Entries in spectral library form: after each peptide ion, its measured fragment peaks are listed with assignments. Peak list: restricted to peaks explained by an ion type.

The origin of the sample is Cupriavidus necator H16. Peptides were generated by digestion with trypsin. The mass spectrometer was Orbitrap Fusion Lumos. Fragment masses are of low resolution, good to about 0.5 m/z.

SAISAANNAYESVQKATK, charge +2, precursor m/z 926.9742
[1581.60, 73%] (y15)
[1495.49, 30%] (y14 isotope)
[1494.69, 29%] (y14)
[1423.62, 98%] (y13)
[1352.68, 56%] (y12)
[1238.54, 58%] (y11)
[1124.42, 72%] (y10)
[1092.60, 50%] (b11)
[1054.40, 57%] (y9 isotope)
[1053.48, 94%] (y9)
[918.35, 100%] (prec-H2O^2)
[847.87, 36%] (y16^2)
[791.28, 52%] (y15^2)
[761.46, 42%] (y7)
[747.75, 24%] (y14^2)
[674.28, 64%] (y6)
[575.36, 26%] (y5)
[501.17, 36%] (b6)
[447.13, 68%] (y4)
[359.02, 70%] (b4)
[340.97, 36%] (b4-H2O)
[272.26, 42%] (b3)
[147.02, 42%] (y1)
Reliability: confident

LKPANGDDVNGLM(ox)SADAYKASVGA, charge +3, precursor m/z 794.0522
[1194.57, 34%] (b12)
[1187.44, 22%] (y12 isotope)
[1186.38, 49%] (y12)
[1082.39, 36%] (b11 isotope)
[1081.38, 81%] (b11)
[1039.30, 61%] (y11)
[1024.33, 41%] (b10 or b20^2)
[952.41, 35%] (y10)
[893.32, 33%] (b9-NH3)
[882.22, 27%] (y9 isotope)
[881.34, 100%] (y9)
[808.19, 28%] (b16^2)
[783.26, 37%] (a8)
[766.28, 38%] (y8)
[705.85, 33%] (b14-H2O^2)
[695.31, 55%] (y7)
[541.67, 25%] (b11^2)
[532.21, 97%] (y6)
[246.11, 29%] (y3)
[242.07, 51%] (b2)
[147.07, 40%] (y2)
Reliability: confident